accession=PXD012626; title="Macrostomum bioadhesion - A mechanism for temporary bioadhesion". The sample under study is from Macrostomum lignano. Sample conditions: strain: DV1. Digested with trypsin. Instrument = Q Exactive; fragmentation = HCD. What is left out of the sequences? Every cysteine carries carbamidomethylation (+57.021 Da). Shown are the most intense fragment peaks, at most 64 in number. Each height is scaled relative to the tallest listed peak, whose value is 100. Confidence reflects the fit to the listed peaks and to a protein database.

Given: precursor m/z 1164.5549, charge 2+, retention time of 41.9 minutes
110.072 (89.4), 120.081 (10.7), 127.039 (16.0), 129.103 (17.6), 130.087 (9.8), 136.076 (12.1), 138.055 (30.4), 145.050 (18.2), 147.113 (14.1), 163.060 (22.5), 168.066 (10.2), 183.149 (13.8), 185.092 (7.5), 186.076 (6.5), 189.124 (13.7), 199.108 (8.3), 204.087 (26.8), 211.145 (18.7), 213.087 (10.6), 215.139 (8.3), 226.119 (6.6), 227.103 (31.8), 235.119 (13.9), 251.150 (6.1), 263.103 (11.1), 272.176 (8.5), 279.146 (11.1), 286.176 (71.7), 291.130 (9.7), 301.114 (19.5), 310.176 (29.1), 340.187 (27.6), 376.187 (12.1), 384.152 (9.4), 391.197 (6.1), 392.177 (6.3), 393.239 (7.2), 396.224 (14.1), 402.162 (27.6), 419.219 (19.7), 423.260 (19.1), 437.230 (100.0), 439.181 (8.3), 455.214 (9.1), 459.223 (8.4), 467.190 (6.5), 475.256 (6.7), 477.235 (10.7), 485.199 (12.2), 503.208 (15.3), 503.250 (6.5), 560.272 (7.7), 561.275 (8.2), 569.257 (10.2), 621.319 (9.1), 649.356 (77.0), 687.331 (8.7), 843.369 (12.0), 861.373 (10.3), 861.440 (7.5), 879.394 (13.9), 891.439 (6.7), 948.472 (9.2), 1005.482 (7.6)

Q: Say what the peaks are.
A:
110.072,imm. H
129.103,y1-18
130.087,y1-17
136.076,imm. Y
147.113,y1
272.176,a2
310.176,y2
340.187,internal PEI
419.219,b3-18
423.260,y3
437.230,b3
439.181,internal PDPE
455.214,internal PEID
503.250,internal PELY
569.257,internal PEIDN
649.356,y5
861.440,y7
891.439,b7
948.472,y8
1005.482,b8

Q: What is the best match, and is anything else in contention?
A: WIHPEIDNPDYSPDPELYK (0.90)

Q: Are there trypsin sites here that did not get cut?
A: No site was missed.

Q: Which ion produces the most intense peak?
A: m/z 437.230 = b3; the first 3 residues (WIH), charge 1+.

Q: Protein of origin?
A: Calreticulin (BOX15_Mlig004264g3, A0A267FN87), residues 288 to 306 (other genes whose proteins hold it: 4).

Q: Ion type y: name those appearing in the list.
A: y1, y2, y3, y5, y7 and y8.